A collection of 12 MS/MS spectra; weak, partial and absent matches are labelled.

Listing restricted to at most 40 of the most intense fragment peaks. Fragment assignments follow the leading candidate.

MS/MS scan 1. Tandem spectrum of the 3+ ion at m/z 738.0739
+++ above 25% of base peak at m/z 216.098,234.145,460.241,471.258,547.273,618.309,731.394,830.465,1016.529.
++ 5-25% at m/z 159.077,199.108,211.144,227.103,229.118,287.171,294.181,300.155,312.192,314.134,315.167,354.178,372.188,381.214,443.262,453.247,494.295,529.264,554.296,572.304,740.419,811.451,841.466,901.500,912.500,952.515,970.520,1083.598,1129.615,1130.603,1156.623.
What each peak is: 234.145 -> y2 +SK | 460.241 -> y4 +PE | 547.273 -> y5 +S | 618.309 -> y6 +A | 731.394 -> y7 +L | 830.465 -> y8 +V | 901.500 -> y9 +A | 1016.529 -> y10 +D | 1129.615 -> y11 +L | 159.077 -> b2 +SA | 216.098 -> b3 +G | 315.167 -> b4 +V | 372.188 -> b5 +G | 471.258 -> b6 +V | 572.304 -> b7 +T | 970.520 -> b11 | 1083.598 -> b12 +I | 529.264 -> y5-H2O | 912.500 -> y18-NH3++ | 354.178 -> b5-H2O | 453.247 -> b6-H2O | 554.296 -> b7-H2O | 952.515 -> b11-H2O | 287.171 -> a4 | 443.262 -> a6 | 199.108 -> int(TP) | 211.144 -> int(PL) | 227.103 -> int(PE) | 229.118 -> int(LD) | 294.181 -> int(TPL-H2O) | 300.155 -> int(LDA) | 312.192 -> int(TPL) | 314.134 -> int(SPE)
Leading candidate: SAGVGVTPLTSILDAVLASPESK
Match confidence: 99%
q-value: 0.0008

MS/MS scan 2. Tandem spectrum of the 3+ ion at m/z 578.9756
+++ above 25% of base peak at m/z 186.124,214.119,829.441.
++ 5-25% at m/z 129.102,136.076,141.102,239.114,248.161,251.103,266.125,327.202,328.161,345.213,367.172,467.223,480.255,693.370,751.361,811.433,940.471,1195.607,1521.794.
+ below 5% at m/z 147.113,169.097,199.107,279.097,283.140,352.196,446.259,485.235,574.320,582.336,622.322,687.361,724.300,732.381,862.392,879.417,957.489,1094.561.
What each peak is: 147.113 -> y1 +K | 248.161 -> y2 +T | 345.213 -> y3 +P | 446.259 -> y4 +T | 574.320 -> y6 +GA | 732.381 -> y8 +GT | 829.441 -> y9 +P | 957.489 -> y10 +Q | 1094.561 -> y11 +H | 1195.607 -> y12 +T | 1521.794 -> y15 +NVI | 214.119 -> b2 +(+57.02)-GV | 328.161 -> b3 +N | 129.102 -> y1-H2O | 327.202 -> y3-H2O | 811.433 -> y9-H2O | 940.471 -> y10-NH3 | 186.124 -> a2 | 199.107 -> int(TP) | 239.114 -> int(TH) | 266.125 -> int(HQ) | 283.140 -> int(QPG) | 352.196 -> int(ITH) | 367.172 -> int(THQ) | 480.255 -> int(ITHQ) | 485.235 -> int(PGTGAT)
Leading candidate: (+57.02)-GVNVITHQPGTGATPTK
Match confidence: 70%

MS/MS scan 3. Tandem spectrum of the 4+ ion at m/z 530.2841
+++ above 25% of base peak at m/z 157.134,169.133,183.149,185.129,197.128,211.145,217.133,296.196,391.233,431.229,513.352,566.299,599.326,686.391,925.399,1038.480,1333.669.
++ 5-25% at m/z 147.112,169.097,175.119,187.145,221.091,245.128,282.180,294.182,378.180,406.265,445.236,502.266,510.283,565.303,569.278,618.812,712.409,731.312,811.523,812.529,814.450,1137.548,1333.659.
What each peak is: 147.112 -> y1 +K | 378.180 -> y3 +C(+57.02)A | 731.312 -> y6 +TDH | 925.399 -> y7 +H(+57.02) | 1038.480 -> y8 +L | 1137.548 -> y9 +V | 569.278 -> y9++ | 618.812 -> y10++ +V | 1333.669 -> y11 +P | 445.236 -> y11+++ | 185.129 -> b2 +AI | 686.391 -> b7 | 157.134 -> a2 | 282.180 -> int(IAP) | 296.196 -> int(VPV) | 431.229 -> int(PIYG)
Leading candidate: AIAPIYGVPVVLH(+57.02)TDHC(+57.02)AK
Match confidence: 65%
Other possibilities: AIAPIYGVPVVLHTDH(+57.02)C(+57.02)AK - 5%
Positional isomers that this scan does not fully resolve.

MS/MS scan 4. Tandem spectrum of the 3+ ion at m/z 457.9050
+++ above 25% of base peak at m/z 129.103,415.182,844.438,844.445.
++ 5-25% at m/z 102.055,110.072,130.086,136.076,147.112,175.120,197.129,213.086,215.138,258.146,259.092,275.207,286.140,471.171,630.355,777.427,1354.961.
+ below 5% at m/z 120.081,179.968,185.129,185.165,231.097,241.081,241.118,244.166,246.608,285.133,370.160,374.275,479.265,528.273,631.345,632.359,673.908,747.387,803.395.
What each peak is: 147.112 -> y1 +K | 275.207 -> y2 +K | 374.275 -> y3 +V | 632.359 -> y5 +EE | 747.387 -> y6 +D | 844.438 -> y7 +P | 479.265 -> y8++ +L | 286.140 -> b2 +(+57.02)-VE | 415.182 -> b3 +E | 130.086 -> y1-NH3 | 129.103 -> a1 | 258.146 -> a2 | 213.086 -> int(PD) | 231.097 -> int(EE-CO) | 241.081 -> int(EE-H2O) | 259.092 -> int(EE) | 471.171 -> int(PDEE) | 102.055 -> Imm-E
Leading candidate: (+57.02)-VEELPDEEVKK
Match confidence: 65%
Other possibilities: VE(+57.02)ELPDEEVKK - 5%
Positional isomers that this scan does not fully resolve.

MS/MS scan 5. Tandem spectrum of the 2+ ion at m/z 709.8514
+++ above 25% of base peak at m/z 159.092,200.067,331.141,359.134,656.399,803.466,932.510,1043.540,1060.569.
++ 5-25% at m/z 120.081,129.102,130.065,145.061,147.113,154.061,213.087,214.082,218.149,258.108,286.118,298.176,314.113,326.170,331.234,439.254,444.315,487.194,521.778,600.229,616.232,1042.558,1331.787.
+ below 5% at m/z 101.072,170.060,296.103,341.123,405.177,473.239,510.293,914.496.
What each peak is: 147.113 -> y1 +K | 218.149 -> y2 +A | 331.234 -> y3 +L | 444.315 -> y4 +I | 656.399 -> y6 +PD | 803.466 -> y7 +F | 932.510 -> y8 +E | 1060.569 -> y9 +Q | 359.134 -> b2 +(+57.02)-DW | 487.194 -> b3 +Q | 616.232 -> b4 +E | 129.102 -> y1-H2O | 914.496 -> y8-H2O | 1042.558 -> y9-H2O | 1043.540 -> y9-NH3 | 521.778 -> y9-H2O++ | 341.123 -> b2-H2O | 145.061 -> a1 | 331.141 -> a2 | 213.087 -> int(PD) | 258.108 -> int(QE) | 326.170 -> int(PDI) | 405.177 -> int(QEF) | 439.254 -> int(PDIL) | 473.239 -> int(FPDI) | 510.293 -> int(PDILA) | 101.072 -> Imm-Q | 120.081 -> Imm-F | 159.092 -> Imm-W
Leading candidate: (+57.02)-DWQEFPDILAK
Match confidence: 55%
Other possibilities: D(+57.02)WQEFPDILAK - 15%
Positional isomers that this scan does not fully resolve.

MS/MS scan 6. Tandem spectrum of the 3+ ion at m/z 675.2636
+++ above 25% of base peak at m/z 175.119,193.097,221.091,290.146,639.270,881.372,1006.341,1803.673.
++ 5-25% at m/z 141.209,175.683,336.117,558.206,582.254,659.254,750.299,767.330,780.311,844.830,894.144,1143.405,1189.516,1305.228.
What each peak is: no assignments
Leading candidate: no confident match

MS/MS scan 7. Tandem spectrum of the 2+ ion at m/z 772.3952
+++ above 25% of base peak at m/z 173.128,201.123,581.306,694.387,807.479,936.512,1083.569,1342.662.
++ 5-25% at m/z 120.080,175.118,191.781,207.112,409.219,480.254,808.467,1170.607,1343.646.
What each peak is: 175.118 -> y1 +R | 409.219 -> y3 +FS | 480.254 -> y4 +A | 581.306 -> y5 +T | 694.387 -> y6 +I | 807.479 -> y7 +L | 936.512 -> y8 +E | 1083.569 -> y9 +F | 1170.607 -> y10 +S | 1342.662 -> y12 +GD | 201.123 -> b2 +SL | 173.128 -> a2 | 120.080 -> Imm-F
Leading candidate: SLGDSFELITAFSR via the M+1 peak
Match confidence: 99%
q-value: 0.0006

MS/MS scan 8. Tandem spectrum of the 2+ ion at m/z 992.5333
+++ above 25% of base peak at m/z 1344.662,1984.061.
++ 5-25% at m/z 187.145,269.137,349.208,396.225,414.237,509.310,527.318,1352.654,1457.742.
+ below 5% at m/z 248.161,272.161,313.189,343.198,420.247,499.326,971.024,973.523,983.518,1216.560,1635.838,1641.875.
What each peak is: 248.161 -> y2 +TK | 349.208 -> y3 +T | 420.247 -> y4 +A | 1344.662 -> y12 | 1457.742 -> y13 +I | 1641.875 -> y15 +AI | 272.161 -> b3 +TLG | 343.198 -> b4 +A | 414.237 -> b5 +A | 527.318 -> b6 +I | 973.523 -> b10 | 1352.654 -> b13 +YTD | 1635.838 -> b16 +IVA | 396.225 -> b5-H2O | 509.310 -> b6-H2O | 187.145 -> a2 | 499.326 -> a6 | 983.518 -> parent-H2O++ | 1984.061 -> parent | 313.189 -> int(LGAA)
Leading candidate: TLGAAIIPVDYTDIVATTK, carrying a sodium ion in place of a proton (+21.982 Da) at an undetermined site
Match confidence: 90%

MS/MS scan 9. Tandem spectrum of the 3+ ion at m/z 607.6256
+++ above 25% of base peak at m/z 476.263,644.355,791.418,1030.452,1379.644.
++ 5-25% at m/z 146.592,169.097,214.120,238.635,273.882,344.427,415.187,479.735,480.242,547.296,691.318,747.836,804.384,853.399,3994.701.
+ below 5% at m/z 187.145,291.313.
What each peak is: 476.263 -> y4 | 238.635 -> y4++ | 547.296 -> y5 +A | 644.355 -> y6 +P | 791.418 -> y7 +F | 1379.644 -> y13 | 747.836 -> y14++ +D | 804.384 -> y15++ +I | 214.120 -> b2 +VN | 1030.452 -> b10 | 169.097 -> int(PA)
Leading candidate: VNIDAGPPLDFPAPFGR + a calcium ion in place of two protons (+37.947 Da) (site open)
Match confidence: 40%

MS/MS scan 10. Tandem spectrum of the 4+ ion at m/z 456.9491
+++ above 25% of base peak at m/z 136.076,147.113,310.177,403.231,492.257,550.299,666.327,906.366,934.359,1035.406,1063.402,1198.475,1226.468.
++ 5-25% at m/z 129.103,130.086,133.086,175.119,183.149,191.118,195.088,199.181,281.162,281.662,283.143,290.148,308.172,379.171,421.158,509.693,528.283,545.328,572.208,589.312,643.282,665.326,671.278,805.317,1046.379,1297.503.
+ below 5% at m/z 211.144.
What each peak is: 147.113 -> y1 +K | 310.177 -> y2 +Y | 528.283 -> y4 +AF | 805.317 -> b7 | 934.359 -> b8 +E | 1063.402 -> b9 +E | 1226.468 -> b10 +Y | 1297.503 -> b11 +A | 129.103 -> y1-H2O | 130.086 -> y1-NH3 | 1046.379 -> b9-NH3 | 906.366 -> a8 | 1035.406 -> a9 | 1198.475 -> a10 | 136.076 -> Imm-Y
Leading candidate: NPQDIAQEEYAAFYK with a calcium ion in place of two protons (+37.947 Da) (unlocalised)
Match confidence: 90%

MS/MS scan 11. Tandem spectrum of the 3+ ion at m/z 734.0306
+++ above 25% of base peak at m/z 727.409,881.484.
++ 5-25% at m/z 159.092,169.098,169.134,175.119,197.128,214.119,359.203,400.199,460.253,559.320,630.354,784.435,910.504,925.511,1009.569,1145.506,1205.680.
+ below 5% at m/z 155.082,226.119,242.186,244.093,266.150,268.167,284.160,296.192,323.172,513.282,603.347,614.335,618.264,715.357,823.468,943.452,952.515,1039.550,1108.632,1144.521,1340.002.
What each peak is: 175.119 -> y1 +R | 359.203 -> y3 +PS | 460.253 -> y4 +T | 559.320 -> y5 +V | 630.354 -> y6 +A | 727.409 -> y7 +P | 784.435 -> y8 +G | 881.484 -> y9 +P | 952.515 -> y10 +A | 1039.550 -> y11 +S | 214.119 -> b2 +VN | 400.199 -> b3 +W | 513.282 -> b4 +I | 614.335 -> b5 +T | 155.082 -> int(PG) | 169.098 -> int(AP) | 226.119 -> int(APG) | 244.093 -> int(DGA) | 268.167 -> int(PAV) | 323.172 -> int(APGP) | 159.092 -> Imm-W
Leading candidate: VNWITSSEDGASAPGPAVTPSR via the M+1 peak
Match confidence: 99%
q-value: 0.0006

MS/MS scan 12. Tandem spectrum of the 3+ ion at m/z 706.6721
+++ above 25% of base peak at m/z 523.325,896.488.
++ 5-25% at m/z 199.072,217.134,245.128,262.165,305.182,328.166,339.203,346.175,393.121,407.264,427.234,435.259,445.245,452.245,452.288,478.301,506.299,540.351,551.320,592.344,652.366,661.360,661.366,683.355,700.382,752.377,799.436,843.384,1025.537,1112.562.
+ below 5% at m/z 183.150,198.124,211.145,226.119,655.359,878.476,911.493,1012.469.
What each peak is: 305.182 -> y3 +SAK | 551.320 -> y5 +VF | 652.366 -> y6 +T | 799.436 -> y7 +F | 896.488 -> y8 +P | 1025.537 -> y9 +E | 1112.562 -> y10 +S | 226.119 -> b2 +(+57.02)-AP | 339.203 -> b3 +I | 452.288 -> b4 +L | 523.325 -> b5 +A | 683.355 -> b6 +C(+57.02) | 843.384 -> b7 +C(+57.02) | 878.476 -> y8-H2O | 198.124 -> a2 | 655.359 -> a6 | 183.150 -> int(PI-CO) | 211.145 -> int(PI) | 217.134 -> int(PF-CO) | 245.128 -> int(PF) | 328.166 -> int(PFT-H2O) | 346.175 -> int(PFT) | 445.245 -> int(PFTV)
Leading candidate: (+57.02)-APILAC(+57.02)C(+57.02)YSEPFTVFSAK
Match confidence: 75%

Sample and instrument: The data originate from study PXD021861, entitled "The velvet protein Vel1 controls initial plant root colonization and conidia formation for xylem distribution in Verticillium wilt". Biological source: Verticillium dahliae JR2. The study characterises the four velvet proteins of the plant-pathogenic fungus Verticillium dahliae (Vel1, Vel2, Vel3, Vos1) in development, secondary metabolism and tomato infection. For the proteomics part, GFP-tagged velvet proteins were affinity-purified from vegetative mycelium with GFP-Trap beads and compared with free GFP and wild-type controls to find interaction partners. Proteins were proteolysed with trypsin. Data were collected on Q Exactive HF. Fragments with a clear isotope pattern were recalculated as singly charged ions.